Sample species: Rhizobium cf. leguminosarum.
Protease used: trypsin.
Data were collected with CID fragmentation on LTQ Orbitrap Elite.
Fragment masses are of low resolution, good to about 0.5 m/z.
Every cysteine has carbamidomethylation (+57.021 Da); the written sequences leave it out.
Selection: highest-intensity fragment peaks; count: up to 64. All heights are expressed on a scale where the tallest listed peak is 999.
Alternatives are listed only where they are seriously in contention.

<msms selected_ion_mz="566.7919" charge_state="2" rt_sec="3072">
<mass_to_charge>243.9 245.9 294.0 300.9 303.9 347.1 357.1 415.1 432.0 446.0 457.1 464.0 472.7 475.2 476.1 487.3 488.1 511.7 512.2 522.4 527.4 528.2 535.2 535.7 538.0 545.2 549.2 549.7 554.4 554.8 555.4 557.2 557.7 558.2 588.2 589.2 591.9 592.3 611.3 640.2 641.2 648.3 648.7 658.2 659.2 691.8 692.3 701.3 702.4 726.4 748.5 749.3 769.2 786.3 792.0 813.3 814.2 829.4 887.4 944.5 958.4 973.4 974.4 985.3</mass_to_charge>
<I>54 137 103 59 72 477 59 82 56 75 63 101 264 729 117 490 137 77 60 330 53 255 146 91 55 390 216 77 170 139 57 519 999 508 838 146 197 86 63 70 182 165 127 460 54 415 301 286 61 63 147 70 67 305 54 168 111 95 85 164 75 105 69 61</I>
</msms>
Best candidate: GMDQLLQTAR [0.99]
Calculated mass: 1131.5706 Da | Explained intensity: 53% | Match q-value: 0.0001 | Neutral mass: 1131.569 Da | Stretches of unproven order: G1-M2
Peak annotations:
- 245.9: y2 +AR
- 347.1: y3 +T
- 475.2: y4 +Q
- 588.2: y5 +L
- 701.3: y6 +L
- 829.4: y7 +Q
- 944.5: y8 +D
- 472.7: y8++
- 303.9: b3 +GMD
- 432.0: b4 +Q
- 545.2: b5 +L
- 658.2: b6 +L
- 786.3: b7 +Q
- 887.4: b8 +T
- 958.4: b9 +A
- 457.1: y4-H2O
- 528.2: b5-NH3
- 640.2: b6-H2O
- 641.2: b6-NH3
- 769.2: b7-NH3
- 415.1: y7++ or b4-NH3
- 557.7: prec-H2O++
- 476.1: y4 iso1
- 589.2: y5 iso1
- 659.2: b6 iso1
- 702.4: y6 iso1